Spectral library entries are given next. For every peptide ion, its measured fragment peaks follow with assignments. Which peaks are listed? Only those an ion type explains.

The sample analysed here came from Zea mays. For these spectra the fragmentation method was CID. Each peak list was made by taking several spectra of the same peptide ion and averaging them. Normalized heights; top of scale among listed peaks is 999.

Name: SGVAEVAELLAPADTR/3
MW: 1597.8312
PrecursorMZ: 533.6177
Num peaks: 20
244.126 51 b3
276.165 80 y2
280.141 94 y5^2
462.226 255 y4
525.261 178 b6-H2O
543.269 165 b6
559.278 999 y5
614.298 116 b7
630.312 389 y6
715.349 57 a8
725.337 192 b8-H2O
726.370 74 y7-NH3
743.349 594 b8
743.396 611 y7
747.889 67 y15-NH3^2
838.413 59 b9-H2O
856.424 271 b9
857.414 60 b9+i
969.506 74 b10
985.527 94 y9
ID confidence: 0.99